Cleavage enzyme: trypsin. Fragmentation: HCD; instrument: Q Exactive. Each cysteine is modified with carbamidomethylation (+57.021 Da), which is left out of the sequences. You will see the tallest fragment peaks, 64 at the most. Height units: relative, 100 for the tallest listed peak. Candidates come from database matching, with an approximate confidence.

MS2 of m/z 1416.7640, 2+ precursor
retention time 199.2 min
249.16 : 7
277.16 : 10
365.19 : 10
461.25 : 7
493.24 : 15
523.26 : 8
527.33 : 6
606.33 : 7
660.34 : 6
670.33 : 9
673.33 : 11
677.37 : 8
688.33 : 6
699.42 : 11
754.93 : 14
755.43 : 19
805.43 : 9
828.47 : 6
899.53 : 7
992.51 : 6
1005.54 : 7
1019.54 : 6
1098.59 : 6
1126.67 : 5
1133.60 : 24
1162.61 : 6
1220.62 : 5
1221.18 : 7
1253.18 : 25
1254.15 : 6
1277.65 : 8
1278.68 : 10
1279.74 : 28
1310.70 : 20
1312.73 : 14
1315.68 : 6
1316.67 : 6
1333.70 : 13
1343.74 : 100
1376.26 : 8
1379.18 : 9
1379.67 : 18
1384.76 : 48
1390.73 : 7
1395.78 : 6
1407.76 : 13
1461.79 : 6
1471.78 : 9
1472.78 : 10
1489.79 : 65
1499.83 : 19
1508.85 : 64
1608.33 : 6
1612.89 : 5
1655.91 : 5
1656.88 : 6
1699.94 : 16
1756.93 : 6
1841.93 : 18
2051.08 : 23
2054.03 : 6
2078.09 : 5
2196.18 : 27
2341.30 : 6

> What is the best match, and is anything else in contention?
VLN[+0.9840]GLKETYNSLGVPIGATVQAIQAM[+15.9949]K
Reliability: 0.98

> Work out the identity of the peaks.
365.19 y3 | 493.24 y4 | 606.33 y5 | 660.34 y6-17 | 677.37 y6 | 755.43 b7 | 805.43 y7 | 1005.54 y9 | 1019.54 b9 | 1133.60 b10 | 1220.62 b11 | 1221.18 y24-64^2 | 1253.18 y24^2 | 1278.68 y25-64^2 | 1279.74 y13-64 | 1310.70 y25^2 | 1315.68 b12-18 | 1316.67 b12-17 | 1333.70 b12 | 1343.74 y13 | 1384.76 p-64^2 | 1390.73 b13 | 1407.76 p-18^2 | 1461.79 a14 | 1471.78 b14-18 | 1472.78 b14-17 | 1489.79 b14 | 1499.83 y15 | 1612.89 y16 | 1699.94 b16 | 2078.09 y20

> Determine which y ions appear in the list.
y3, y4, y5, y6, y7, y9, y13, y15, y16, y20, y24 and y25.

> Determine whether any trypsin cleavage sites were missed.
The missed-cleavage count is 1, with no cut after K6.

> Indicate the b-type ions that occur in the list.
b7, b9, b10, b11, b12, b13, b14 and b16.